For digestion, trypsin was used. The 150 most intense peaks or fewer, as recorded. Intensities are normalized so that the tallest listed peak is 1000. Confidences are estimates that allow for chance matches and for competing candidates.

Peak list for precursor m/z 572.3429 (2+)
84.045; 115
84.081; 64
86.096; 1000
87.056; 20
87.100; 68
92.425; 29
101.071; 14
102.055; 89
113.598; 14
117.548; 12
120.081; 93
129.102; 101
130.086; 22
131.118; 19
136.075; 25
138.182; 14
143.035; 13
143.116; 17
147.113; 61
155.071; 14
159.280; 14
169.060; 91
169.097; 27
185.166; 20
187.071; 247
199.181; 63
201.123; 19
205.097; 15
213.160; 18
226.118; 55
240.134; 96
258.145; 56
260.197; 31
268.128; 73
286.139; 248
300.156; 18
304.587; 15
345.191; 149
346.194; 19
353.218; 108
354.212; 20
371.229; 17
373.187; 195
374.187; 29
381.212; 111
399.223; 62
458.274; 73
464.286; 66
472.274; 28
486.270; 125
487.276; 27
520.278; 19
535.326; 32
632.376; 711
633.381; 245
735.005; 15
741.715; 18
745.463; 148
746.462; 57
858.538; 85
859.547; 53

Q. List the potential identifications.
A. EGVLIPAGFIK
Estimated probability: 99%

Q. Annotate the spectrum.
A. 84.045 (immonium E-H2O) | 84.081 (immonium K-NH3) | 86.096 (immonium L/I) | 87.100 (immonium L/I M+1) | 102.055 (a1) | 120.081 (immonium F) | 129.102 (y1-H2O) | 130.086 (y1-NH3) | 147.113 (y1) | 169.060 (b2-H2O) | 169.097 (internal-PA) | 185.166 (internal-VL-CO) | 187.071 (b2) | 205.097 (internal-GF) | 213.160 (internal-VL) | 226.118 (internal-PAG) | 258.145 (a3) | 260.197 (y2) | 268.128 (b3-H2O) | 286.139 (b3) | 371.229 (a4) | 373.187 (internal-PAGF) | 374.187 (internal-PAGF M+1) | 381.212 (b4-H2O) | 399.223 (b4) | 464.286 (y4) | 486.270 (internal-PAGFI) | 487.276 (internal-PAGFI M+1) | 535.326 (y5) | 632.376 (y6) | 633.381 (y6 M+1) | 745.463 (y7) | 746.462 (y7 M+1) | 858.538 (y8) | 859.547 (y8 M+1)

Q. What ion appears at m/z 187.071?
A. The identity of the m/z 187.071 peak is b2: the first 2 residues (EG), charge 1+.